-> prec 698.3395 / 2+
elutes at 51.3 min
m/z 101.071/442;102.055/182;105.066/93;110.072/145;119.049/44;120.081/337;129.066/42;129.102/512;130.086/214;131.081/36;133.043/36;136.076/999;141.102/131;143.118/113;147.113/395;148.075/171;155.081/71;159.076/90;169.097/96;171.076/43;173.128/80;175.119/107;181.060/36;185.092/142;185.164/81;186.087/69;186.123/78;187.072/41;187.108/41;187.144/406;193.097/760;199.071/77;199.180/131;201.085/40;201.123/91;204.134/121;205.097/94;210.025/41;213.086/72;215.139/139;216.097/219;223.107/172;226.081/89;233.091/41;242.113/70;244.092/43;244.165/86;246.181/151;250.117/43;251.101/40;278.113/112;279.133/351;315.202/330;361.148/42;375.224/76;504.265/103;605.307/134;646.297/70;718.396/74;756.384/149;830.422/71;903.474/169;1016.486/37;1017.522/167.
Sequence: YSQNGQLTEEVK
Chance of being right: 99%
Other contenders: n/a
Modifications: none
Chemical formula: C59H94N16O23
Cleavages seen: 9 of 11
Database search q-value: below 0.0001
Protein match: Si:ch211-137i24.10 (tm4sf21a, A2BEN8)
Organism: Danio rerio
Observed mass: 1394.664 Da
Fragment assignments:
immonium Q	101.071
immonium E	102.055
y1-H2O	129.102
y1-NH3	130.086
immonium Y	136.076
y1	147.113
a2	223.107
b2-H2O	233.091
y2	246.181
b2	251.101
b3-H2O	361.148
y3	375.224
y4	504.265
y5	605.307
y6	718.396
y8	903.474
y9	1017.522

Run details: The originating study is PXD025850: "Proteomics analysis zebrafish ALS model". The biological material was derived from Danio rerio. Recorded for this sample: material: whole larvae; time: 6 days post fertilization. Protease used: trypsin. MS used: Q Exactive.